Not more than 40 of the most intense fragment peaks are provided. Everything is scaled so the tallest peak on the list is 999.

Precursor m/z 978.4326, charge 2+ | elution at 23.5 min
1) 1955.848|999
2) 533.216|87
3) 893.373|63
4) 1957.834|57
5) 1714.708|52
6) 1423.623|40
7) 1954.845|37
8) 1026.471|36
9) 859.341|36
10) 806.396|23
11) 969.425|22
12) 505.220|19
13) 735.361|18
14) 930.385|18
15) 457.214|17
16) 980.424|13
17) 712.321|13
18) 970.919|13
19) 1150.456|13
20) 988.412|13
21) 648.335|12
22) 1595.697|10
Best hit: AVAC(cam)MPNDAGYASSSIEGR 0.99
Molecular formula: C79H126N24O30S2; Calculated monoisotopic mass: 1954.8513 Da; Precursor mass error: -0.3 ppm; Intensity explained: 91%; Cleavages seen: 9 of 18; Protein match: Mitotic checkpoint protein BUB3 (PDIGIT_LOCUS100, A0A9W4U2C9); Protein positions: 198-216; Species: Periconia digitata; Observed mass: 1954.851 Da; Order not shown by the fragments: A1-V2, C4-M5, P6-D8, G10-Y11, S14-I16, E17-R19
Fragment annotation:
- 648.335: y6
- 735.361: y7
- 806.396: y8
- 1026.471: y10
- 1423.623: y14
- 712.321: y14++
- 1714.708: y16
- 893.373: y17++
- 533.216: b5
- 859.341: b8
- 930.385: b9
- 1150.456: b11
- 1595.697: b16
- 505.220: a5
- 969.425: precursor-H2O++
- 1955.848: precursor

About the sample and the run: The sample analysed here came from Periconia digitata. Experimental condition: strain: Y3 (CNCM I-4278); material: mycelium. Proteins were subjected to digestion with trypsin. Acquired on timsTOF Pro.